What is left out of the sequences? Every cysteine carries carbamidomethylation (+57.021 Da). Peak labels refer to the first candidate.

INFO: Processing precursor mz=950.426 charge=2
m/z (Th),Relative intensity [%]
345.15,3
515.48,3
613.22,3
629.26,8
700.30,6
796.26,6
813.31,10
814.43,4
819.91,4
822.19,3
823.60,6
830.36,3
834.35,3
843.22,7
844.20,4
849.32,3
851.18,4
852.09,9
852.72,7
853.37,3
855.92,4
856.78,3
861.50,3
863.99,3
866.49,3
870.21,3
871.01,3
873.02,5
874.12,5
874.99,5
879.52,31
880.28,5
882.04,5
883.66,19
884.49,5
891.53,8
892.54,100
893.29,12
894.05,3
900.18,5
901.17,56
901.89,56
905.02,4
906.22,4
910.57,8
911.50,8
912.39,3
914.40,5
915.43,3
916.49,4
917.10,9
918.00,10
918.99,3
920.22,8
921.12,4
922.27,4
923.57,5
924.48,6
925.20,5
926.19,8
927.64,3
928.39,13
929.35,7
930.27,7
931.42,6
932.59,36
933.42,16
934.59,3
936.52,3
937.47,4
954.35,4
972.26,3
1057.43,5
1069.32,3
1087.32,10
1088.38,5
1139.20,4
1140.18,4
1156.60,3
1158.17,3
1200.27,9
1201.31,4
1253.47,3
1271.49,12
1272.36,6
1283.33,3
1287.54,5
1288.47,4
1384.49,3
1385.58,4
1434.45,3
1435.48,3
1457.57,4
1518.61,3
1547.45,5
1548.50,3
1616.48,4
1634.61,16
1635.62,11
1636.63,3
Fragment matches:
345.15  y3 +PTK
613.22  y5 +TS(+79.97)
843.22  y7 +TE
972.26  y8 +E
1087.32  y9 +D
1200.27  y10 +L
1271.49  y11 +A
1384.49  y12 +L
1634.61  y14 +SY
629.26  b5
700.30  b6 +A
813.31  b7 +L
928.39  b8 +D
1057.43  b9 +E
1287.54  b11 +TE
954.35  y8-H2O
1069.32  y9-H2O
1253.47  y11-H2O
796.26  b7-NH3
1457.57  b13-H3PO4
901.89  precursor-H3PO4 2+
814.43  b7 M+1
844.20  y7 M+1
929.35  b8 M+1
1088.38  y9 M+1
1201.31  y10 M+1
1272.36  y11 M+1
1288.47  b11 M+1
Suggested sequence: HQSYLALDETETS(+79.97)PTK
Estimated probability: 0.80
Alternative assignments: HQSYLALDETET(+79.97)SPTK - 0.15
Source protein: 480-kDa ankyrinG (Ank3, W6PPR4)

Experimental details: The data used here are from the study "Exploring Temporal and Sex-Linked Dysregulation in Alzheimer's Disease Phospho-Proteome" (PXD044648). Sampled organism(s): Mus musculus. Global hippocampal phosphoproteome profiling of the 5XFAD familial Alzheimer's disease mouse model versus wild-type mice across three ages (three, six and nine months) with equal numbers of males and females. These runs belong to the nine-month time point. Hippocampus lysed in 2% SDS with protease/phosphatase inhibitors, FASP digestion with LysC/trypsin, C18 desalting, TiO2 phosphopeptide enrichment; 300 ng injected, randomized; NanoAcquity UPLC with Orbitrap Elite LC-MS/MS. Experimental condition: material: hippocampus; time: 9 months of age; extract: TiO2-enriched phosphopeptides. enzyme=trypsin. Setup: LTQ Orbitrap Elite, CID. The fragment scans are low resolution (about ±0.5 m/z).